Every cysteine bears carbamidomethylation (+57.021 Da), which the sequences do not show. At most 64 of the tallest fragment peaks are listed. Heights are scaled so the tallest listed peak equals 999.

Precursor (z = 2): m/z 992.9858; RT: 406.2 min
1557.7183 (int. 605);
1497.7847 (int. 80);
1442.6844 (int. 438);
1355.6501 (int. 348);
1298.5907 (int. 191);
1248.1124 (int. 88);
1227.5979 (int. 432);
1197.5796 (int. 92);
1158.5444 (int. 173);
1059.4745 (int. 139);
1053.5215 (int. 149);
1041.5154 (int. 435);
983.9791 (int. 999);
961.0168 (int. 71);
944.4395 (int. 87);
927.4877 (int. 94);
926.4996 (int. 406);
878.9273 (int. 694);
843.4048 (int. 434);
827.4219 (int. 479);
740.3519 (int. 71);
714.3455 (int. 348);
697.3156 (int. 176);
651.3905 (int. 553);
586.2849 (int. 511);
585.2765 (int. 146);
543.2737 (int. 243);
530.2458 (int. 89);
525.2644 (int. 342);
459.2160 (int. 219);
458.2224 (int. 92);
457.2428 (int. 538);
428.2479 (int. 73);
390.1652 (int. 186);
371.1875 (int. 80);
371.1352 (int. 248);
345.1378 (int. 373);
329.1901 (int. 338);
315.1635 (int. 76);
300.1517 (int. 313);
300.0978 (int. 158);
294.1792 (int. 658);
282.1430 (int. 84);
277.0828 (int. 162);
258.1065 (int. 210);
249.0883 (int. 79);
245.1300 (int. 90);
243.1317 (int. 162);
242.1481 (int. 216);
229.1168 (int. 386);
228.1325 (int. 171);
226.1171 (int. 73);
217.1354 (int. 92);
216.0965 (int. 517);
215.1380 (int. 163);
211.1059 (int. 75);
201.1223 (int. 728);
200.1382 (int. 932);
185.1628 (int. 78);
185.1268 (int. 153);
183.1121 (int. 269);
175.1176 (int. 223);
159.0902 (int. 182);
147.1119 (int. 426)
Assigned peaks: 147.11 = y1, 159.09 = immonium W, 200.14 = int AK, 201.12 = a2, 211.11 = b2-H2O, 216.10 = int SGA, 229.12 = b2, 242.15 = int LQ, 258.11 = int QE, 282.14 = b3-H2O, 294.18 = y2, 300.15 = b3, 315.16 = int AKD, 371.19 = int LQE, 428.25 = b4, 457.24 = y3, 525.26 = b5-H2O, 530.25 = b10 2+, 543.27 = b5, 586.28 = y4, 697.32 = y5-NH3, 714.35 = y5, 740.35 = b8-H2O, 827.42 = y6, 843.40 = y14 2+, 878.93 = y15 2+, 926.50 = y7, 944.44 = b9, 983.98 = precursor-H2O 2+, 1041.52 = y8, 1059.47 = b10, 1158.54 = b11, 1227.60 = y9, 1355.65 = y11, 1442.68 = y12, 1557.72 = y13
Interpretation: EVAKDSGAWDVLQEYFK
How sure: very strong, 99%
Theoretical neutral mass: 1983.9578 Da; Precursor error: -0.4 ppm; Matched intensity: 73%; Backbone bonds with an ion: 14 of 16; From protein: 40S ribosomal protein S12 (TRIADDRAFT_36212, B3S0X8); Protein positions: 124-140; Precursor neutral mass: 1983.957 Da; Order not fixed by the main ion series: E1-V2, G7-A8

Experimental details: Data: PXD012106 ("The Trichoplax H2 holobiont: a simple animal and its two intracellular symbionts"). The sample analysed here came from Trichoplax sp. H2. The protein sample was treated with trypsin for digestion. Instrument: Q Exactive (fragmentation by HCD).